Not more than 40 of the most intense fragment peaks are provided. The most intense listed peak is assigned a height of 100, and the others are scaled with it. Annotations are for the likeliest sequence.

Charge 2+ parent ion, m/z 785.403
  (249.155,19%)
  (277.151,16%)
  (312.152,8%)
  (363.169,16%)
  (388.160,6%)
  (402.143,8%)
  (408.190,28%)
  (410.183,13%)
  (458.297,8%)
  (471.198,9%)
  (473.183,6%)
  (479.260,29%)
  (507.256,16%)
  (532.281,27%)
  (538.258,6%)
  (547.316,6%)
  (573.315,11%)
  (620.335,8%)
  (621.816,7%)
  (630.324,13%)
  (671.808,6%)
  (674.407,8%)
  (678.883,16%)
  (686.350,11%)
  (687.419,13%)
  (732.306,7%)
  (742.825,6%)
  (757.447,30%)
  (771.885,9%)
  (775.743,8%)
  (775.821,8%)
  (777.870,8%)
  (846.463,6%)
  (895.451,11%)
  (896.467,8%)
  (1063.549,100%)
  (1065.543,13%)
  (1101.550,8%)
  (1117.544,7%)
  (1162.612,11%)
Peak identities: {"y10": 1063.549, "a4": 479.260, "b3": 408.190, "y10++": 532.281, "a2": 249.155, "b2": 277.151, "b4": 507.256, "y11": 1162.612, "y8": 895.451, "y6": 620.335}
Candidates, best first:
1. YLMVPAFQGALTMK (0.90)
Share of listed intensity explained: 48%
Bond coverage: 5 of 13
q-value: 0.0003
Stretches of unproven order: Y1-L2, P5-A6, F7-Q8, G9-K14

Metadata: Conditions of this sample: organism: Macaca fascicularis; material: sperm. Proteins were subjected to digestion with trypsin. The data come from timsTOF Pro.